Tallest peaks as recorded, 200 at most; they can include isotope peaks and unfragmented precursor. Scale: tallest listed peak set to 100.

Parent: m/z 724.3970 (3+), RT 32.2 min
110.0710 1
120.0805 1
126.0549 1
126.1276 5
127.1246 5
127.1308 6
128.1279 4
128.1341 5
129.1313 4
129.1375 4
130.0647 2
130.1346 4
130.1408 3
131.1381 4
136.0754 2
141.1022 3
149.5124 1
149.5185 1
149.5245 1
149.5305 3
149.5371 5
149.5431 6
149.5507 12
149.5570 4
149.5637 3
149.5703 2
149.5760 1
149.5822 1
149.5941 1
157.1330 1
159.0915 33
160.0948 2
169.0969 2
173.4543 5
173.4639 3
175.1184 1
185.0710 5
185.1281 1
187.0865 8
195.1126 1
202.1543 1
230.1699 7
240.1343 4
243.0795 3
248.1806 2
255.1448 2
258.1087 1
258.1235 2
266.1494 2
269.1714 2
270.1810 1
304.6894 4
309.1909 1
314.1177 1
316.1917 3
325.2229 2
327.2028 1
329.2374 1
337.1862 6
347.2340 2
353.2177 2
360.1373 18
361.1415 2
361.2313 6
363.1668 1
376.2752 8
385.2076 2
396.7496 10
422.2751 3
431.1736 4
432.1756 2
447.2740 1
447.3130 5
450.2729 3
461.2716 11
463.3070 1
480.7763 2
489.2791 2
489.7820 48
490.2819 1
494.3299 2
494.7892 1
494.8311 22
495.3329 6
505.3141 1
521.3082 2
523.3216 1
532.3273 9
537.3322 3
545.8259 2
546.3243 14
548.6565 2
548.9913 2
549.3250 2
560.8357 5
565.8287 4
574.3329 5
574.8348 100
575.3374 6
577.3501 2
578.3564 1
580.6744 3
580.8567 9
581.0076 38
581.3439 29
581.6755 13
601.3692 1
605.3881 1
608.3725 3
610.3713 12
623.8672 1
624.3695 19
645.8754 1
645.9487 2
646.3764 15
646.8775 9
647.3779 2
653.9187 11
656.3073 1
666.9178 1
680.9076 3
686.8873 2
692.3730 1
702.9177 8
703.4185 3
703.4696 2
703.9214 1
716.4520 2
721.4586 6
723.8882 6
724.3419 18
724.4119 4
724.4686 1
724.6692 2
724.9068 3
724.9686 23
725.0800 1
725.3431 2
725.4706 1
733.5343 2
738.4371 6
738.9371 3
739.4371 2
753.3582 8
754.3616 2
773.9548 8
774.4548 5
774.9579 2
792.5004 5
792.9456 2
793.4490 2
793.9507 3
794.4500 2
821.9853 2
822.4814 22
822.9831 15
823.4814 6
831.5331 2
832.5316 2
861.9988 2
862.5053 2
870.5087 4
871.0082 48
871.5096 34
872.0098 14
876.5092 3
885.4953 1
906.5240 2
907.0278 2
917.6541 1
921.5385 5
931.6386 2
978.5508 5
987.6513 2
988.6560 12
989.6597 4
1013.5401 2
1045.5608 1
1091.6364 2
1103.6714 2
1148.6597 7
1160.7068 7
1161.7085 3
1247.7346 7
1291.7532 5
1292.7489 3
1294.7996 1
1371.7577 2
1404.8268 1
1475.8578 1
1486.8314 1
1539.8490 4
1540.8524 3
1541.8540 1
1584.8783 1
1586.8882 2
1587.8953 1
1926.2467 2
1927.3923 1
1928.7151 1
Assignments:
  376.2752 y1 +K[TMT6plex]
  733.5343 y2 +K[TMT6plex]
  931.6386 y4 +PT
  988.6560 y5 +G
  494.8311 y5++
  1160.7068 y7 +GD
  580.8567 y7++
  1291.7532 y8 +M
  646.3764 y8++
  1404.8268 y9 +I
  702.9177 y9++
  1475.8578 y10 +A
  738.4371 y10++
  773.9548 y11++ +A
  822.4814 y12++ +P
  871.0082 y13++ +P
  581.0076 y13+++
  906.5240 y14++ +A
  360.1373 b2 +[Acetyl]-MW
  431.1736 b3 +A
  861.9988 y13-H2O++
  240.1343 internal PAA
  266.1494 internal APP
  337.1862 internal APPA
  353.2177 internal PAAI
  450.2729 internal PPAAI
  159.0915 immonium W
  230.1699 whole tag
  126.1276 tag reporter
  127.1246 tag reporter
  127.1308 tag reporter
  128.1279 tag reporter
  128.1341 tag reporter
  129.1313 tag reporter
  129.1375 tag reporter
  130.1346 tag reporter
  130.1408 tag reporter
  131.1381 tag reporter
  160.0948 immonium W M+1
  361.1415 b2 M+1
  432.1756 b3 M+1
  495.3329 y5++ M+1
  581.3439 y13+++ M+1
  581.6755 y13+++ M+2
  646.8775 y8++ M+1
  647.3779 y8++ M+2
  703.4185 y9++ M+1
  703.9214 y9++ M+2
  738.9371 y10++ M+1
  739.4371 y10++ M+2
  774.4548 y11++ M+1
  774.9579 y11++ M+2
  822.9831 y12++ M+1
  823.4814 y12++ M+2
  862.5053 y13-H2O++ M+1
  871.5096 y13++ M+1
  872.0098 y13++ M+2
  907.0278 y14++ M+1
  989.6597 y5 M+1
  1161.7085 y7 M+1
  1292.7489 y8 M+1
Match: [Acetyl]-MWAPPAAIMGDGPTK[TMT6plex]K[TMT6plex]
Estimated confidence: 0.99
Modifications: acetylation on the N-terminus, a TMT 6/10/11-plex tag on K15 and a TMT 6/10/11-plex tag on K16; Mass error: +0.3 ppm; Bond coverage: 12 of 15; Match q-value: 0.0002; From protein: Actin-like protein 7A (ACTL7A, Q9Y615); Location: 1-16; Order not shown by the fragments: M1-W2, G10-D11, P13-T14

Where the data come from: This one is from Homo sapiens. Recorded for this sample: material: sperm from semen; clinical group: normal. Digestion protease: trypsin. The mass spectrometer used was Orbitrap Fusion, with HCD as the fragmentation method.